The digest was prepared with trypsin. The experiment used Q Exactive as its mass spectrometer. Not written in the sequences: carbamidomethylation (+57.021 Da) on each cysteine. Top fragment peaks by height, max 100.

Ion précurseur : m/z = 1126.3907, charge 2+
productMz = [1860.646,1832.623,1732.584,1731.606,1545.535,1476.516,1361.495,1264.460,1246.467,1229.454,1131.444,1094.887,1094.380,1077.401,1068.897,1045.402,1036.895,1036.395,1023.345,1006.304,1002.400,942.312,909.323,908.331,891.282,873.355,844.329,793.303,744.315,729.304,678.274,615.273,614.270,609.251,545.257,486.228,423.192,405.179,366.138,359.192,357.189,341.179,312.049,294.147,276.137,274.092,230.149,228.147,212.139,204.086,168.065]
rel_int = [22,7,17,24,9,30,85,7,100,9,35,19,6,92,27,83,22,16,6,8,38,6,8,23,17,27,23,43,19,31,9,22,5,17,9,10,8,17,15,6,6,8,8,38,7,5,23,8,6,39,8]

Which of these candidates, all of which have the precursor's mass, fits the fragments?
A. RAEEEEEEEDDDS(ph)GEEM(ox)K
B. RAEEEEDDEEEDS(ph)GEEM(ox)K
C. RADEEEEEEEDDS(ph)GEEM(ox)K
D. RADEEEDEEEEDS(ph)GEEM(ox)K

A.

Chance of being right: 0.99
Ion assignments: 228.15 b2, 230.15 y2-CH4SO, 276.14 y2-H2O, 294.15 y2, 357.19 b3, 359.19 y3-CH4SO, 405.18 y3-H2O, 423.19 y3, 486.23 b4, 545.26 y5-CH4SO, 609.25 y5, 615.27 b5, 678.27 y6-H3PO4, 744.32 b6, 793.30 y7-H3PO4, 873.36 b7, 891.28 y7, 908.33 y8-H3PO4, 942.31 y8-CH4SO, 1002.40 b8, 1006.30 y8, 1023.35 y9-H3PO4, 1077.40 prec-H3PO4++, 1131.44 b9, 1229.45 b10-NH3, 1246.47 b10, 1361.50 b11, 1476.52 b12, 1545.54 b13-H3PO4, 1731.61 b15-H3PO4, 1860.65 b16-H3PO4